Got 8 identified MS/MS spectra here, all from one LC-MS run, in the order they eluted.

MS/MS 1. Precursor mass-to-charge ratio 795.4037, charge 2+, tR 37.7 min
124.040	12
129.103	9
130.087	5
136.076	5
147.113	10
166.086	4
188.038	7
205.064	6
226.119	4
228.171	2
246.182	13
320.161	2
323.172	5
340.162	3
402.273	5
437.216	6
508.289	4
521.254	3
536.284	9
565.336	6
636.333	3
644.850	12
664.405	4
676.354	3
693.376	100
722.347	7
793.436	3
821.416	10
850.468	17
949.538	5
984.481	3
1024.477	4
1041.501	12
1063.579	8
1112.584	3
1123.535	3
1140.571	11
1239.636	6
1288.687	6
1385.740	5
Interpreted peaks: y1 +K 147.113, y2 +V 246.182, y4 +GV 402.273, y5 +Y 565.336, y6 +V 664.405, y8 +GE 850.468, y9 +V 949.538, y10 +N 1063.579, y12 +PQ 1288.687, y12²⁺ 644.850, y13 +P 1385.740, y13²⁺ 693.376, b2 +GM[Oxidation] 205.064, y1-H2O 129.103, y1-NH3 130.087, y2-H2O 228.171, y12-NH3²⁺ 636.333, internal-PQ 226.119, internal-VYG 320.161, internal-PPQ 323.172, internal-PQN 340.162, internal-PPQN 437.216, internal-PPQNV 536.284, Imm-Y 136.076
Possible identities:
* GM[Oxidation]PPQNVGEVYGVVK (99%)

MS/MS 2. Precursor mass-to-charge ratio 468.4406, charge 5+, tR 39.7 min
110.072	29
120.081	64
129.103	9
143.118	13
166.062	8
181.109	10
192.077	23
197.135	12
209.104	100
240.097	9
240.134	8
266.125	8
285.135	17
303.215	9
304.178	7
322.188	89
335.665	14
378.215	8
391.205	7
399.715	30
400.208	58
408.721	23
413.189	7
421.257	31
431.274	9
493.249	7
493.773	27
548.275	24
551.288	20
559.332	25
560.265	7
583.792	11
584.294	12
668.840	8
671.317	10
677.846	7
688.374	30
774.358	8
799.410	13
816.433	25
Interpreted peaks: b2 +AH 209.104, b3 +L 322.188, b4 +V 421.257, b9²⁺ 548.275, b10²⁺ +A 583.792, b3-H2O 304.178, a2 181.109, internal-HQ 266.125, internal-FH 285.135, Imm-H 110.072, Imm-F 120.081, b10²⁺ isotope 584.294
Possible identities:
* AHLVFDFHQAVDGLQEVQRQ isolated at M+1 (85%)

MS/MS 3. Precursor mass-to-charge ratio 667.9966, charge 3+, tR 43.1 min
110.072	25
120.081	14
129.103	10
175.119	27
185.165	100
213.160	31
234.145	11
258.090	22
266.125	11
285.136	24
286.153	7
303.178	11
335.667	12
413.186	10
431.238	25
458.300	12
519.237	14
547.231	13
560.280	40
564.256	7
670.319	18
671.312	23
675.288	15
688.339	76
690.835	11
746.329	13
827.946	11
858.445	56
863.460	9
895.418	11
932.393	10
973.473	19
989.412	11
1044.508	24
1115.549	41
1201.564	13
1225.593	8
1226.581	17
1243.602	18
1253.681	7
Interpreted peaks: y1 +R 175.119, y2 +Q 303.178, y3 +Q 431.238, y4 +E 560.280, y5 +Q 688.339, y7 +GI 858.445, y8 +D 973.473, y9 +A 1044.508, y10 +A 1115.549, y11 +Q 1243.602, y12²⁺ +H 690.835, y15²⁺ +FDF 895.418, b2 +IV 213.160, b11 1201.564, y2-NH3 286.153, y5-NH3 671.312, y5-H2O²⁺ 335.667, y11-H2O 1225.593, y11-NH3 1226.581, a2 185.165, internal-HQ 266.125, internal-FH 285.136, internal-FDFH 547.231, Imm-H 110.072, Imm-F 120.081
Possible identities:
* IVFDFHQAADGIQEQQR (99%)

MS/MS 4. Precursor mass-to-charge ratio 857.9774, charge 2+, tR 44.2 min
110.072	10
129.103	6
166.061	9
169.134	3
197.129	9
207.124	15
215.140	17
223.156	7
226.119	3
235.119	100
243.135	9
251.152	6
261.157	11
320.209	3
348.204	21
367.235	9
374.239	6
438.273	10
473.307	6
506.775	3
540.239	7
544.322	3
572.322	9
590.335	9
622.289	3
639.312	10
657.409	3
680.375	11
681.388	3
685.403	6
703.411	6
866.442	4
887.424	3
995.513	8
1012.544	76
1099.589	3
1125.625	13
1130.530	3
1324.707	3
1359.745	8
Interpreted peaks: y2 +NK 261.157, y3 +L 374.239, y4 +V 473.307, y9 1012.544, y9²⁺ 506.775, y10 +I 1125.625, y12 +PH 1359.745, y12²⁺ 680.375, b2 +EI 243.135, b5 +IPH 590.335, b6 +I 703.411, y1-H2O 129.103, y9-NH3 995.513, b5-H2O 572.322, b6-H2O 685.403, b12-NH3 1324.707, a2 215.140, internal-PH-CO 207.124, internal-HI-CO 223.156, internal-PH 235.119, internal-HI 251.152, internal-IPH 348.204, internal-PANQE 540.239, internal-PANQEV 639.312, Imm-H 110.072
Possible identities:
* EIIPHIPANQEVLNK (99%)

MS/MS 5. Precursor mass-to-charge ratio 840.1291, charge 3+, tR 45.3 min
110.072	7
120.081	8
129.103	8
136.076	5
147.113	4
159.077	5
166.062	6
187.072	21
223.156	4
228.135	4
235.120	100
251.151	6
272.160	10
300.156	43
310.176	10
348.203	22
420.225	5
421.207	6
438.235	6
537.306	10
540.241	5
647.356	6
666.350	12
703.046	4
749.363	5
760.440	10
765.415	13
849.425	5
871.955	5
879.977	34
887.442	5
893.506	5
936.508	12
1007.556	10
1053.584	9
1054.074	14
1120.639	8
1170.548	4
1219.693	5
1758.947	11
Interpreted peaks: y1 +K 147.113, y2 +Y 310.176, y3 +Q 438.235, y4 +V 537.306, y5 +E 666.350, y6 +V 765.415, y7 +K 893.506, y8 +N 1007.556, y9 +L 1120.639, y10 +V 1219.693, y15 1758.947, y15²⁺ 879.977, y16²⁺ +I 936.508, y18²⁺ +PH 1053.584, b2 +GE 187.072, b3 +I 300.156, b6 +IPH 647.356, b7 +I 760.440, y1-H2O 129.103, y3-H2O 420.225, y3-NH3 421.207, a2 159.077, a3 272.160, internal-HI-CO 223.156, internal-LN 228.135, internal-PH 235.120, internal-HI 251.151, internal-IPH 348.203, internal-PANQE 540.241, Imm-H 110.072, Imm-Y 136.076
Possible identities:
* GEIIPHIPANQEVLNKVEVQYK (99%)

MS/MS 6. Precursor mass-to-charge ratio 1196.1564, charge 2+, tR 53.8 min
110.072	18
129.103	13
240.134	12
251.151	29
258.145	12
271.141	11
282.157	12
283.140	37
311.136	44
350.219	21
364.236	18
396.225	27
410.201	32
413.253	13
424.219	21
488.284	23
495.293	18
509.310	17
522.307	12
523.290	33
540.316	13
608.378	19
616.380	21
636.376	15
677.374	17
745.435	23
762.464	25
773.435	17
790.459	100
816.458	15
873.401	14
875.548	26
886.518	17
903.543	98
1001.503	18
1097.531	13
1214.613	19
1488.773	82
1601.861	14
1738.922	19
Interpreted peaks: y4 488.284, y5 +K 616.380, y7 +AE 816.458, y13 1488.773, y14 +L 1601.861, y15 +H 1738.922, b6 540.316, b8 +IH 790.459, b9 +L 903.543, y1-H2O 129.103, y2-NH3 258.145, b5-NH3 424.219, b6-H2O 522.307, b6-NH3 523.290, b7-NH3 636.376, b8-NH3 773.435, b9-NH3 886.518, a8 762.464, a9 875.548, internal-IH 251.151, internal-NGV 271.141, internal-VIH 350.219, internal-IHL 364.236, Imm-H 110.072
Possible identities:
* IGNGVVIHLPGLFEEAEKNVQK (90%)

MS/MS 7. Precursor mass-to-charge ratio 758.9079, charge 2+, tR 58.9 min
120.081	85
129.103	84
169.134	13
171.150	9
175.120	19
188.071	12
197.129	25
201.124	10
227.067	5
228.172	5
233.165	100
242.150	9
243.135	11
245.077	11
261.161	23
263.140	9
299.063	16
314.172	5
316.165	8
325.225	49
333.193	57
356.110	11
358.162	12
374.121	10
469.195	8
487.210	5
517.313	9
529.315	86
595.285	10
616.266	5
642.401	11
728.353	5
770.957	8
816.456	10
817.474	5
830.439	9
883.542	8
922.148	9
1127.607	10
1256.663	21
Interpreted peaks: y2 +KW 333.193, y4 +PV 529.315, y5 +I 642.401, y7 +LQ 883.542, y9 +DE 1127.607, y10 +E 1256.663, b2 +FI 261.161, y2-NH3 316.165, b5-H2O 616.266, a2 233.165, internal-PV-CO 169.134, internal-PV 197.129, internal-ED-H2O 227.067, internal-VK 228.172, internal-LQ 242.150, internal-IE 243.135, internal-ED 245.077, internal-PVK 325.225, internal-EDE-H2O 356.110, internal-IED 358.162, internal-EDE 374.121, Imm-F 120.081
Possible identities:
* FIEDELQIPVKW (99%)

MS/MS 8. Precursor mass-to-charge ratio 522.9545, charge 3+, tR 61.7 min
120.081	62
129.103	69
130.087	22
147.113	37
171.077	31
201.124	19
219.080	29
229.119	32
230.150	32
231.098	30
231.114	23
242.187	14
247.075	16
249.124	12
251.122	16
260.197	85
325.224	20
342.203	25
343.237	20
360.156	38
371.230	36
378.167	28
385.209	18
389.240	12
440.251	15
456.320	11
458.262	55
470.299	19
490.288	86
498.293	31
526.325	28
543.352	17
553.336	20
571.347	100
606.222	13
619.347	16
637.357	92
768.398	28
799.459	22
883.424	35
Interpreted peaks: y1 +K 147.113, y2 +I 260.197, y3 +E 389.240, y4 +T 490.288, y5 +F 637.357, y6 +M 768.398, y7 +D 883.424, b2 +TK 230.150, b3 +L 343.237, b4 +D 458.262, b5 +I 571.347, b7 +LD 799.459, y1-H2O 129.103, y1-NH3 130.087, y2-H2O 242.187, y3-H2O 371.230, y5-H2O 619.347, b3-H2O 325.224, b4-H2O 440.251, b5-H2O 553.336, a5 543.352, internal-LD-CO 201.124, internal-DM-CO 219.080, internal-LD 229.119, internal-TE 231.098, internal-FT-H2O 231.114, internal-DM 247.075, internal-FT 249.124, internal-LDI 342.203, internal-FTE-H2O 360.156, internal-FTE 378.167, internal-KLDI 470.299, Imm-F 120.081
Possible identities:
* TKLDILDMFTEIK (99%)

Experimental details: The origin of the sample is Homo sapiens. Fragmentation method: HCD.